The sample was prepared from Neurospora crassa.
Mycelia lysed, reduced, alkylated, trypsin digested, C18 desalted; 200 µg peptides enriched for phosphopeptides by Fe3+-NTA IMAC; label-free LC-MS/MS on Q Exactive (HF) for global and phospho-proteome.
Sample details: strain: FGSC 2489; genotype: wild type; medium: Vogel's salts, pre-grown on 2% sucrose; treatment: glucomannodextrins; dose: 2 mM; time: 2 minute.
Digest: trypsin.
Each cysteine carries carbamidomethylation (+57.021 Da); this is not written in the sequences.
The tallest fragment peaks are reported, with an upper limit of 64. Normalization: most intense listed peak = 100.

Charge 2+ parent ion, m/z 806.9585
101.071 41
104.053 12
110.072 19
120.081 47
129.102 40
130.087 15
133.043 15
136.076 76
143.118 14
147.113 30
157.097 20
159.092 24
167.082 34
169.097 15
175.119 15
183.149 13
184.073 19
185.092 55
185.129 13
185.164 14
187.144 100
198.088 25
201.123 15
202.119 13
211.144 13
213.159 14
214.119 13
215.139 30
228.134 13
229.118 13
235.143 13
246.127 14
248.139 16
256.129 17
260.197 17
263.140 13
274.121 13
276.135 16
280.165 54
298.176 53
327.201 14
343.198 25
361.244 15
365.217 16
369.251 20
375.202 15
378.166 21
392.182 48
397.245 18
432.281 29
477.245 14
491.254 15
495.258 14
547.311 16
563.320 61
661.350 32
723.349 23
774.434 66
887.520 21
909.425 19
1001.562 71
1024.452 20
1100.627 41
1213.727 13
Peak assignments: 129.102 y1-H2O, 130.087 y1-NH3, 147.113 y1, 198.088 b3-H2O, 256.129 internal SAP, 260.197 y2, 280.165 internal PSL-H2O, 298.176 internal PSL, 327.201 internal LVN, 361.244 y3, 397.245 internal PSLV, 432.281 y4, 495.258 b6-H2O, 547.311 y5, 661.350 y6, 774.434 y7, 887.520 y8, 1001.562 y9, 1100.627 y10
Match: GSAPSLVNILNDATIK
Confidence in the match: 90%
Modified residues: none; Theoretical neutral mass: 1611.8832 Da; Precursor error: +11.9 ppm; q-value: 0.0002; From protein: Protein disulfide-isomerase erp38 (erp38, Q92249); Organism: Neurospora crassa; Neutral mass: 1611.902 Da